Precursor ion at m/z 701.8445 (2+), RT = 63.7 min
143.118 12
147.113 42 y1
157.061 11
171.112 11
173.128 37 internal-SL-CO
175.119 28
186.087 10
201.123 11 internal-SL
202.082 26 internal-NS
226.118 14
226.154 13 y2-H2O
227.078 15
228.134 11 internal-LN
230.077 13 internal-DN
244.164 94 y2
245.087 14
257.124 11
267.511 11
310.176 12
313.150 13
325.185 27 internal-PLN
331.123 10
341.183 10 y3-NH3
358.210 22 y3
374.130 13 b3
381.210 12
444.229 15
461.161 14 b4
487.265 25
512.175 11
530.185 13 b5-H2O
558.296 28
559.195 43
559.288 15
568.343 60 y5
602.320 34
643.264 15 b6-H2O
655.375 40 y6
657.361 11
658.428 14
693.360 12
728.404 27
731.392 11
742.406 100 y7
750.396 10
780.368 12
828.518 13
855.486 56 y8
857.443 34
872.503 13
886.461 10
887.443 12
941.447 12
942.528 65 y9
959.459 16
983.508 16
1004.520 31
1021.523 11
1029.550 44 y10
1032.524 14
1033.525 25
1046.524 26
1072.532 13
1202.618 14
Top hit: [+43.0058]-TDNSSLSSPLNPK (prob. 0.99)
Formula: C57H95N17O24 | Calculated mass: 1401.6736 Da | Intensity explained: 51% | Bonds covered: 9 of 12 | Species: Homo sapiens | Measured neutral mass: 1401.674 Da

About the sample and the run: Taxonomy: Homo sapiens. Sample conditions: strain: NB4; material: cells; medium: RPMI-1640; method: label-free nanoLC-MS/MS, Q Exactive, Top10 HCD. Proteolytic enzyme: trypsin. Dissociation method: HCD.